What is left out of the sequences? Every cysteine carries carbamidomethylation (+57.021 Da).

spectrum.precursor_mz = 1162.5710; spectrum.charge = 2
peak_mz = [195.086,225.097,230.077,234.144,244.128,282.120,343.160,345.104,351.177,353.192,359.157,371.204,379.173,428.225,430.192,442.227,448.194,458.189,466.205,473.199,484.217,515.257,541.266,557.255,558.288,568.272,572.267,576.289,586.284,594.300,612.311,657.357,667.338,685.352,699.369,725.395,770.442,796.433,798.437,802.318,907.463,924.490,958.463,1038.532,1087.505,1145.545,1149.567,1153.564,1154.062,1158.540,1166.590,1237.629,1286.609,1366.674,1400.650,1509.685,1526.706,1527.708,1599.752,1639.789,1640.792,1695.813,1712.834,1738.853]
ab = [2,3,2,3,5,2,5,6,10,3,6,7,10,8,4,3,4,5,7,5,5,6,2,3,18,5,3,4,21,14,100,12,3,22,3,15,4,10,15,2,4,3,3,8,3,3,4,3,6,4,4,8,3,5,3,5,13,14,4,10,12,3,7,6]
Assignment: KDDGGIVICEAQNQALPSGHSK 99%
Calculated mass: 2323.1227 Da; Share of listed intensity explained: 90%; Bond coverage: 18 of 21; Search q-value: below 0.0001; From protein: Cell adhesion molecule 4 (Cadm4, Q8R464); Protein positions: 191-212; Taxon: Mus musculus
Fragment annotation: [(234.144, "y2+"), (371.204, "y3+"), (428.225, "y4+"), (515.257, "y5+"), (612.311, "y6+"), (725.395, "y7+"), (796.433, "y8+"), (924.490, "y9+"), (1038.532, "y10+"), (1166.590, "y11+"), (1237.629, "y12+"), (1366.674, "y13+"), (1526.706, "y14+"), (1639.789, "y15+"), (1738.853, "y16+"), (244.128, "b2+"), (359.157, "b3+"), (473.199, "b5+"), (586.284, "b6+"), (685.352, "b7+"), (798.437, "b8+"), (958.463, "b9+"), (1087.505, "b10+"), (1158.540, "b11+"), (1286.609, "b12+"), (1400.650, "b13+"), (1599.752, "b15+"), (1712.834, "b16+"), (353.192, "y3-H2O+"), (594.300, "y6-H2O+"), (907.463, "y9-NH3+"), (1149.567, "y11-NH3+"), (1509.685, "y14-NH3+"), (568.272, "b6-H2O+"), (667.338, "b7-H2O+"), (1695.813, "b16-NH3+"), (558.288, "a6+"), (657.357, "a7+"), (770.442, "a8+"), (1153.564, "precursor-H2O++"), (1154.062, "precursor-NH3++"), (195.086, "int GH"), (225.097, "int HS"), (230.077, "int DGG"), (282.120, "int SGH"), (343.160, "int DGGI"), (345.104, "int DDGG"), (379.173, "int PSGH"), (466.205, "int PSGHS"), (1527.708, "y14+ isotope"), (1640.792, "y15+ isotope")]

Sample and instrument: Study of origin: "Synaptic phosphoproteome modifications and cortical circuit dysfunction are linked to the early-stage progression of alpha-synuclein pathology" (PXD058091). Derived from Mus musculus. Sample conditions: strain: C57; material: sensorimotor cortex homogenate; treatment: alpha-synuclein preformed fibrils; time: 3 months post-injection; extract: phosphopeptide enrichment (PolyMAC). Protein cleavage by trypsin. Setup: Orbitrap Fusion Lumos, HCD.